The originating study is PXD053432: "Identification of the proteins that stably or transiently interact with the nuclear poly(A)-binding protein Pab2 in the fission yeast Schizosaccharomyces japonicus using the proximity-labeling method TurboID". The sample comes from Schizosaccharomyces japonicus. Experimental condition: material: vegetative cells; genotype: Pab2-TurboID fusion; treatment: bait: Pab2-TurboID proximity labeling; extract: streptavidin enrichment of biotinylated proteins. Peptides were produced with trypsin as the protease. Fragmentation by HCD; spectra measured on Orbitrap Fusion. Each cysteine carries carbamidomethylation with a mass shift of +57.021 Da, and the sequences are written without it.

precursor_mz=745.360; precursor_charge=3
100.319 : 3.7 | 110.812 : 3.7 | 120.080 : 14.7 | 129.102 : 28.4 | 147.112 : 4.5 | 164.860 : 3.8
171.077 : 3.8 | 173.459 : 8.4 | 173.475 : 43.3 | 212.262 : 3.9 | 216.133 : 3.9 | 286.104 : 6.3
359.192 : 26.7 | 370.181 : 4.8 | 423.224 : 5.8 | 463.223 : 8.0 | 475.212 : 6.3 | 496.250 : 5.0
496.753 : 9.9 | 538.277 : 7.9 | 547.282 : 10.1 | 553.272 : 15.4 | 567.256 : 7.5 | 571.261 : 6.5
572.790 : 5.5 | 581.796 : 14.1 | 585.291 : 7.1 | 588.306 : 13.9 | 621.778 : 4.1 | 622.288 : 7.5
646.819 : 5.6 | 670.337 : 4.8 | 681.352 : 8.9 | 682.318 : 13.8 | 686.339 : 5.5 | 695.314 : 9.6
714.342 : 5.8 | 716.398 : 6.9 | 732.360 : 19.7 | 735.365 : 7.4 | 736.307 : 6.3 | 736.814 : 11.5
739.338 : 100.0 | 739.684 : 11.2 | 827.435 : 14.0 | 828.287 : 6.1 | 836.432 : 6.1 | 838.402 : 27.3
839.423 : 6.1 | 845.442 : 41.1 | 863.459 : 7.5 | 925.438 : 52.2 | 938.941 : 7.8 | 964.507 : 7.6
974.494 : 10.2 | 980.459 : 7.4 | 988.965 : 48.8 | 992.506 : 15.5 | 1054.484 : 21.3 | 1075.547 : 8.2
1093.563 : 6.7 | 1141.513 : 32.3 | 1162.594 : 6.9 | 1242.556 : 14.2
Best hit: [Acetyl]-SKPETFLFTSESVGEGHPDK
Certainty: very strong
Also possible: none close
Molecular formula: C99H148N24O35 | Theoretical neutral mass: 2233.0539 Da | Neutral mass: 2233.058 Da | Residues the ladder does not order: S1-K2, P3-T5, P18-D19
Fragment assignments:
120.080  immonium F
129.102  y1-H2O
147.112  y1
359.192  y3
423.224  b7(2+)
463.223  y9(2+)
496.250  y4
496.753  b8(2+)
538.277  b9-H2O(2+)
547.282  b9(2+)
553.272  y5
571.261  y11(2+)
581.796  b10-H2O(2+)
585.291  b5
588.306  int. PETFL
621.778  y12(2+)
682.318  y6
695.314  y13(2+)
714.342  b6-H2O
732.360  b6
739.338  y7
739.684  p-NH3(3+)
827.435  b7-H2O
838.402  y8
845.442  b7
925.438  y9
964.507  a8
974.494  b8-H2O
980.459  y18-NH3(2+)
988.965  y18(2+)
992.506  b8
1054.484  y10
1075.547  b9-H2O
1093.563  b9
1141.513  y11
1162.594  b10-H2O
1242.556  y12